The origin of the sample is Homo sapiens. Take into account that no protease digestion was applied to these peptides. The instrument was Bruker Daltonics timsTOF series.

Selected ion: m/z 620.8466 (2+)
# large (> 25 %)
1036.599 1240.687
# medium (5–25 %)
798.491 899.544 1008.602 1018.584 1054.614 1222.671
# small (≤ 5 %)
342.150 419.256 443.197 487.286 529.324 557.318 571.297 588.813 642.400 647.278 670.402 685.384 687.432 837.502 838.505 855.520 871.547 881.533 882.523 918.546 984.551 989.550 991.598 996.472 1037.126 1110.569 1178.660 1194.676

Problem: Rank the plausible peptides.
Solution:
  RTWLLKTHW [confident]

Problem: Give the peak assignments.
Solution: 1240.687: precursor, 1036.599: b8, 1008.602: a8, 798.491: b6, 899.544: b7, 1018.584: b8-18, 881.533: b7-18, 670.402: b5, 871.547: a7, 342.150: y2, 571.297: y4, 443.197: y3, 642.400: a5, 529.324: a4, 557.318: b4, 882.523: b7-17